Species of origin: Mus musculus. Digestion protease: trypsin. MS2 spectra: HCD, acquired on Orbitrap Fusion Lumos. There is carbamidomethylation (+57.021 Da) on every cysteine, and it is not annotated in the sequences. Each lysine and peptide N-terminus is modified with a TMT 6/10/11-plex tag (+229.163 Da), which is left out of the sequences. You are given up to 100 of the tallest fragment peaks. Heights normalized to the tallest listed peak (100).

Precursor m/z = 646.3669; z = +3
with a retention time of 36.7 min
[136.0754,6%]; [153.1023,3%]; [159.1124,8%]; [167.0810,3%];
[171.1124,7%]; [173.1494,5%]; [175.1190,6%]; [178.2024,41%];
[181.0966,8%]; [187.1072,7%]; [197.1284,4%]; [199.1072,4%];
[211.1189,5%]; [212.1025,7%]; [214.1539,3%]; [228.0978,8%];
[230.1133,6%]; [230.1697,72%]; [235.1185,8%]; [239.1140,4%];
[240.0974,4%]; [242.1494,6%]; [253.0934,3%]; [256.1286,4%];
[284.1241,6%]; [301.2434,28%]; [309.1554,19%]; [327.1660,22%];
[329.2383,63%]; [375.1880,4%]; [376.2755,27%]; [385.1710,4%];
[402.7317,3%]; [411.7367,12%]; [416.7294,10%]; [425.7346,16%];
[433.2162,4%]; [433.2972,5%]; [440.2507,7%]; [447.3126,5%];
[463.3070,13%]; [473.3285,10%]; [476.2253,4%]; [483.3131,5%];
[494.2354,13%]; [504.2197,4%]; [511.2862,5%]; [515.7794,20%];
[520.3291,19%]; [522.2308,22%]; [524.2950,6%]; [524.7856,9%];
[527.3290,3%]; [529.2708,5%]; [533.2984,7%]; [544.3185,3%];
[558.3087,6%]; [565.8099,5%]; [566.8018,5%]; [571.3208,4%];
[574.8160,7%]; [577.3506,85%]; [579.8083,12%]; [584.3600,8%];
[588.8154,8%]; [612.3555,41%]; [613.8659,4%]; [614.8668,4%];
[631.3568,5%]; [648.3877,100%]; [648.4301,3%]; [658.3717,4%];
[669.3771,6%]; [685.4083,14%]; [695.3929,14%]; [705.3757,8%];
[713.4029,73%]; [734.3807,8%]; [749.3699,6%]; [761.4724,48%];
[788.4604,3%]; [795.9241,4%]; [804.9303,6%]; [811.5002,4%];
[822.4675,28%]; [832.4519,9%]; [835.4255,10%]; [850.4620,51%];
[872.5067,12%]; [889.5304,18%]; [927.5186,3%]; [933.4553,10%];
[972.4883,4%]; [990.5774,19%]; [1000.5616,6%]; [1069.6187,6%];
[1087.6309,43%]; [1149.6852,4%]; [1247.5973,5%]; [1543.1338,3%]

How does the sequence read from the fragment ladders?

Charge 3+ and m/z 646.3669 put the neutral mass of the precursor at 1936.079 Da.

From the C-terminus, the y series, with water plus one proton (19.018) as its origin:
y1 376.2755: +357.2577 = K(+229.16)
y2 463.3070: +87.0315 = S
y3 520.3291: +57.0221 = G
y4 577.3506: +57.0215 = G
y5 648.3877: +71.0371 = A
y6 761.4724: +113.0847 = L/I
y7 889.5304: +128.0580 = Q
y8 990.5774: +101.0470 = T
y9 1087.6309: +97.0535 = P
From the final y ion to the whole peptide (MH+): 849.46 = an open gap

For the b series, read from the N-terminus and start from a proton (1.007):
b1 329.2383: +328.2310 = V with the terminal +229.16
b3 483.3131: +154.0748 = a gap that could be G + P
b4 612.3555: +129.0424 = E
b5 713.4029: +101.0474 = T
b6 850.4620: +137.0591 = H

Combined: V<154.0748>ETHPTQLAGGSK. These steps give only the mass of each gap. Leu and Ile weigh the same, so both are written L.

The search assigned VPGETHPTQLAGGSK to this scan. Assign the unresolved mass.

154.0748 = PG (calculated 154.074)
The peptide's calculated mass is 1936.078 Da.

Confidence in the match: 99%
Ions assigned: internal PT-CO (171.1124), internal PT-H2O (181.0966), internal PT (199.1072), internal TH-CO (211.1189), internal TQ-H2O (212.1025), internal QL-CO (214.1539), internal TQ (230.1133), whole tag (230.1697), internal HP (235.1185), internal TH (239.1140), internal QL (242.1494), internal PGE (284.1241), a1 (301.2434), internal PTQ-H2O (309.1554), internal PTQ (327.1660), b1 (329.2383), y1 (376.2755), internal PGET (385.1710), b6-H2O 2+ (416.7294), b6 2+ (425.7346), internal PTQL (440.2507), y2 (463.3070), b3 (483.3131), internal PTQLA (511.2862), b8-H2O 2+ (515.7794), y3 (520.3291), internal PGETH (522.2308), b8 2+ (524.7856), y9 2+ (544.3185), y4 (577.3506), b9-H2O 2+ (579.8083), a4 (584.3600), b9 2+ (588.8154), b4 (612.3555), y5-NH3 (631.3568), y5 (648.3877), a5 (685.4083), b5-H2O (695.3929), b5 (713.4029), y6 (761.4724), y14-H2O 2+ (795.9241), y14 2+ (804.9303), a6 (822.4675), b6-H2O (832.4519), b6 (850.4620), y7-NH3 (872.5067), y7 (889.5304), y8 (990.5774), y9-H2O (1069.6187), y9 (1087.6309)